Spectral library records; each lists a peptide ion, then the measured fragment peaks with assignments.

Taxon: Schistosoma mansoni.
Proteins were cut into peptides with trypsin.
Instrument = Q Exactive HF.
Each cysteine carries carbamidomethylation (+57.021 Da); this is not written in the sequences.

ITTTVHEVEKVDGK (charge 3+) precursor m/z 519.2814
110.071 -- 0.203 (imm. H) | 129.102 -- 0.204 (y1-H2O) | 130.086 -- 0.061 (y1-NH3) | 142.122 -- 0.124 | 147.113 -- 0.053 (y1) |
149.044 -- 0.125 | 152.106 -- 0.021 | 167.055 -- 0.227 | 175.107 -- 0.050 | 175.118 -- 0.027 |
185.092 -- 0.065 | 186.123 -- 0.038 (y2-H2O) | 187.144 -- 0.156 (a2) | 197.128 -- 0.036 (b2-H2O) | 199.505 -- 0.020 |
203.102 -- 0.031 | 204.134 -- 0.253 (y2) | 215.138 -- 0.096 (b2) | 223.063 -- 0.036 | 225.043 -- 0.022 |
237.134 -- 0.039 | 239.095 -- 0.064 | 240.134 -- 0.036 | 267.109 -- 0.065 | 268.129 -- 0.045 |
281.050 -- 0.074 | 286.139 -- 0.075 | 299.061 -- 1.000 | 319.160 -- 0.120 (y3) | 344.975 -- 0.194 |
359.028 -- 0.139 | 400.309 -- 0.023 | 400.338 -- 0.048 | 400.385 -- 0.021 | 415.035 -- 0.160 |
418.229 -- 0.043 (y4) | 540.276 -- 0.022 | 546.326 -- 0.056 (y5) | 568.271 -- 0.026 | 623.314 -- 0.023 |
667.337 -- 0.019 | 671.856 -- 0.025 | 675.366 -- 0.052 (y6) | 695.347 -- 0.024 | 700.352 -- 0.021 |
704.372 -- 0.054 | 722.384 -- 0.062 | 731.347 -- 0.062 | 756.426 -- 0.019 (y7-H2O) | 774.433 -- 0.155 (y7) |
837.411 -- 0.077 | 885.463 -- 0.043 (y8-H2O) | 894.432 -- 0.024 | 897.433 -- 0.026 | 903.476 -- 0.278 (y8) |
1014.511 -- 0.019 | 1022.520 -- 0.029 (y9-H2O) | 1040.535 -- 0.306 (y9) | 1081.007 -- 0.020 | 1139.588 -- 0.029 |
1239.617 -- 0.027 | 1465.476 -- 0.026 | 1601.223 -- 0.049 | 1601.493 -- 0.094
Estimated probability: 0.99

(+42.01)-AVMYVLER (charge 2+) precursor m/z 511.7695
72.065 -- 0.030 | 72.081 -- 0.790 (imm. V) | 79.850 -- 0.023 | 84.081 -- 0.026 | 86.097 -- 0.244 (imm. L/I) |
88.969 -- 0.037 | 89.676 -- 0.025 | 96.957 -- 0.041 | 99.742 -- 0.038 | 104.053 -- 0.240 (imm. M) |
110.071 -- 0.043 | 112.599 -- 0.026 | 120.081 -- 0.045 | 136.075 -- 0.049 (imm. Y) | 137.928 -- 0.026 |
155.117 -- 0.031 | 170.567 -- 0.025 | 174.560 -- 0.059 | 175.118 -- 0.161 (y1) | 185.869 -- 0.024 |
200.178 -- 0.032 | 203.121 -- 0.045 | 213.123 -- 0.287 (b2) | 221.373 -- 0.030 | 225.484 -- 0.026 |
233.791 -- 0.023 | 235.792 -- 0.027 | 243.134 -- 0.026 (internal LE) | 267.115 -- 0.065 (internal MY-CO) | 295.111 -- 0.060 (internal MY) |
310.201 -- 0.032 | 313.665 -- 0.028 | 316.201 -- 0.031 | 319.240 -- 0.034 | 327.635 -- 0.033 |
335.549 -- 0.031 | 341.751 -- 0.029 | 344.163 -- 0.053 (b3) | 352.419 -- 0.031 | 392.749 -- 0.156 |
392.781 -- 0.038 | 394.178 -- 0.046 (internal VMY) | 417.246 -- 0.080 (y3) | 471.544 -- 0.038 | 516.314 -- 0.375 (y4) |
679.376 -- 1.000 (y5) | 702.432 -- 0.046 | 707.135 -- 0.047 | 810.417 -- 0.666 (y6) | 827.567 -- 0.052 |
829.193 -- 0.053 | 913.342 -- 0.051 | 978.842 -- 0.077
Estimated probability: 0.99

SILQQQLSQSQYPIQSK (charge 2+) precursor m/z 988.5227
138.054 -- 0.144 | 147.081 -- 0.055 | 147.112 -- 0.048 (y1) | 148.013 -- 0.050 | 151.282 -- 0.040 |
170.577 -- 0.057 | 173.128 -- 0.147 (a2) | 175.119 -- 0.045 | 183.149 -- 0.075 | 197.941 -- 0.486 |
201.123 -- 0.144 (b2) | 204.087 -- 0.082 | 216.135 -- 0.052 (y2-H2O) | 216.506 -- 0.050 | 238.248 -- 0.075 |
242.150 -- 0.104 | 257.123 -- 0.081 | 276.334 -- 0.047 | 296.218 -- 0.057 | 309.532 -- 0.057 |
314.208 -- 0.066 (b3) | 344.193 -- 0.116 (y3-H2O) | 345.177 -- 0.095 (y3-NH3) | 362.204 -- 0.056 (y3) | 370.209 -- 0.123 (internal LQQ) |
397.648 -- 0.521 | 397.676 -- 0.084 | 429.451 -- 0.061 | 480.881 -- 0.069 | 557.722 -- 0.065 |
566.924 -- 0.065 | 572.340 -- 1.000 (y5) | 649.306 -- 0.088 | 653.969 -- 0.086 | 726.026 -- 0.078 |
735.400 -- 0.311 (y6) | 884.460 -- 0.085 | 1165.579 -- 0.319 (y10) | 1278.666 -- 0.144 (y11) | 1343.382 -- 0.095 |
1590.454 -- 0.382 | 1590.717 -- 0.701
Estimated probability: 0.99

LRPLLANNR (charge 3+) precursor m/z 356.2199
55.055 -- 0.058 | 61.011 -- 0.056 | 70.066 -- 0.190 (imm. P) | 72.081 -- 0.886 | 73.047 -- 0.480 |
74.061 -- 0.028 | 84.045 -- 0.027 | 84.081 -- 0.129 | 86.097 -- 0.588 (imm. L/I) | 91.058 -- 0.647 |
97.490 -- 0.025 | 97.494 -- 0.024 | 104.053 -- 0.280 | 110.071 -- 0.038 | 111.093 -- 0.157 |
112.087 -- 0.029 (imm. R-NH3) | 120.081 -- 0.055 | 127.087 -- 0.084 (b2-NH3++) | 129.102 -- 0.101 | 136.075 -- 0.189 |
147.113 -- 0.070 | 158.092 -- 0.040 (y1-NH3) | 173.128 -- 0.068 | 175.119 -- 0.188 (y1) | 183.149 -- 0.022 |
185.164 -- 0.032 | 198.100 -- 0.111 | 222.094 -- 0.116 | 226.670 -- 0.044 | 250.118 -- 0.032 |
253.165 -- 0.060 (b2-NH3) | 267.115 -- 0.271 | 268.978 -- 0.021 | 270.193 -- 0.035 (b2) | 271.177 -- 0.029 |
284.103 -- 0.021 | 285.009 -- 1.000 | 286.009 -- 0.067 | 289.163 -- 0.020 (y2) | 301.130 -- 0.040 |
303.020 -- 0.036 | 310.176 -- 0.080 | 328.198 -- 0.024 | 345.225 -- 0.072 | 386.178 -- 0.027 (y3-NH3) |
399.234 -- 0.038 (y7++) | 403.205 -- 0.129 (y3) | 407.193 -- 0.022 | 416.260 -- 0.460 | 424.220 -- 0.088 |
452.333 -- 0.131 (a4) | 466.254 -- 0.041 | 474.241 -- 0.220 (y4) | 476.262 -- 0.022 | 480.328 -- 0.259 (b4) |
507.252 -- 0.021 | 537.287 -- 0.022 | 565.419 -- 0.050 (a5) | 579.323 -- 0.271 | 593.415 -- 0.076 (b5) |
610.297 -- 0.060 | 652.320 -- 0.025 | 707.144 -- 0.022 | 726.480 -- 0.023
Estimated probability: 0.99

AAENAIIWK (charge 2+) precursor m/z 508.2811
72.081 -- 0.254 | 74.061 -- 0.056 | 84.045 -- 0.220 (imm. E-H2O) | 84.081 -- 0.232 (imm. K-NH3) | 86.097 -- 1.000 (imm. L/I) |
87.055 -- 0.052 (imm. N) | 101.071 -- 0.047 | 110.071 -- 0.104 | 115.086 -- 0.961 (a2) | 120.081 -- 0.139 |
129.102 -- 0.332 (y1-H2O) | 130.086 -- 0.151 (y1-NH3) | 136.075 -- 0.532 | 141.102 -- 0.055 | 143.081 -- 0.601 (b2) |
143.117 -- 0.048 | 147.113 -- 0.372 (y1) | 169.096 -- 0.042 | 173.092 -- 0.104 (internal AE-CO) | 175.119 -- 0.134 |
198.465 -- 0.128 | 198.477 -- 0.051 | 199.180 -- 0.065 | 201.087 -- 0.097 (internal AE) | 201.123 -- 0.059 |
203.103 -- 0.378 | 207.113 -- 0.075 | 226.081 -- 0.048 (internal EN-H2O) | 235.107 -- 0.041 | 244.092 -- 0.045 (internal EN) |
262.151 -- 0.038 | 272.123 -- 0.047 (b3) | 272.175 -- 0.055 | 288.170 -- 0.061 | 297.119 -- 0.152 (internal AEN-H2O) |
298.156 -- 0.037 | 299.170 -- 0.287 (internal NAI) | 315.129 -- 0.201 (internal AEN) | 316.165 -- 0.061 (y2-NH3) | 317.175 -- 0.182 |
333.191 -- 0.835 (y2) | 341.146 -- 0.057 | 365.181 -- 0.100 | 382.208 -- 0.074 | 393.176 -- 0.040 |
400.528 -- 0.046 | 400.562 -- 0.051 | 410.204 -- 0.120 | 412.254 -- 0.057 (internal NAII) | 428.214 -- 0.118 (internal ENAI) |
440.177 -- 0.041 (b5-NH3) | 446.275 -- 0.638 (y3) | 454.227 -- 0.036 | 457.205 -- 0.050 (b5) | 559.361 -- 0.213 (y4) |
605.801 -- 0.037 | 630.397 -- 0.278 (y5) | 663.345 -- 0.052 | 682.809 -- 0.039 | 714.465 -- 0.051 |
744.441 -- 0.410 (y6) | 855.472 -- 0.067 (y7-H2O) | 856.456 -- 0.058 (y7-NH3) | 873.481 -- 0.253 (y7)
Estimated probability: 0.99